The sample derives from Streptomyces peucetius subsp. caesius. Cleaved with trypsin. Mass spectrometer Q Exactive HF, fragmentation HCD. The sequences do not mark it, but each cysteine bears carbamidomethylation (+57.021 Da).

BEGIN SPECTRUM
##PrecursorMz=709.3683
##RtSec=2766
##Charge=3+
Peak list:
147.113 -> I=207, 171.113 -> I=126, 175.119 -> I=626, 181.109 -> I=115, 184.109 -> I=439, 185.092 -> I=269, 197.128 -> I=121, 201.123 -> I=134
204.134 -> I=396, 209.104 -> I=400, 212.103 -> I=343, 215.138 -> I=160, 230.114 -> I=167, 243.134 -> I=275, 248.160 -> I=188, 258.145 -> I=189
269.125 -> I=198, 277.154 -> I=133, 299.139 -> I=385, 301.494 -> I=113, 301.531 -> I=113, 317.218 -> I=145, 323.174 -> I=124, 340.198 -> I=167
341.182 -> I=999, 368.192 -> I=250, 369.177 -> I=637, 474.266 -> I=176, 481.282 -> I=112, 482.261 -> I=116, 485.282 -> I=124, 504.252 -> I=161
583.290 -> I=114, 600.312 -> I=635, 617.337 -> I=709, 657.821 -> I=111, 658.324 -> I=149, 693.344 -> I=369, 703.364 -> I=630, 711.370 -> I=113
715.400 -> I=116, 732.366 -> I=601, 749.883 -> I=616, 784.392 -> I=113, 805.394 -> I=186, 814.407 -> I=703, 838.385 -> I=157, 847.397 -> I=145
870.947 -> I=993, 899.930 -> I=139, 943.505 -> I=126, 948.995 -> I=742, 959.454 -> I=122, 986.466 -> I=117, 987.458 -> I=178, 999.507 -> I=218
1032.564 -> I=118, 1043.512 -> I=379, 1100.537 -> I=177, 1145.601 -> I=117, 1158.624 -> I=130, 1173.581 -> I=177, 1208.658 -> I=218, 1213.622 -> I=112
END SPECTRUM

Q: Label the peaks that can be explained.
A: 175.119 = y1, 197.128 = internal PV, 201.123 = internal LS, 212.103 = b2-H2O, 215.138 = internal LE-CO, 230.114 = b2, 243.134 = internal LE, 258.145 = internal TGV, 269.125 = b3-H2O, 368.192 = b4-H2O, 369.177 = b4-NH3, 481.282 = b5-H2O, 482.261 = b5-NH3, 504.252 = y5, 600.312 = y11++, 617.337 = y6, 657.821 = y12++, 658.324 = y12++ isotope, 693.344 = y13++, 703.364 = parent-H2O+++, 732.366 = y7, 749.883 = y14++, 805.394 = y15-H2O++, 814.407 = y15++, 847.397 = y8, 870.947 = y16++, 948.995 = y18++, 999.507 = y19++, 1043.512 = y10

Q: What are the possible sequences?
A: QTGVLELADRPVDDLSGGQR (confident, 99%)

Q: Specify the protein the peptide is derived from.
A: ABC transporter ATP-binding protein (OGH68_30860, A0ABY6IEM9), residues 145 to 164.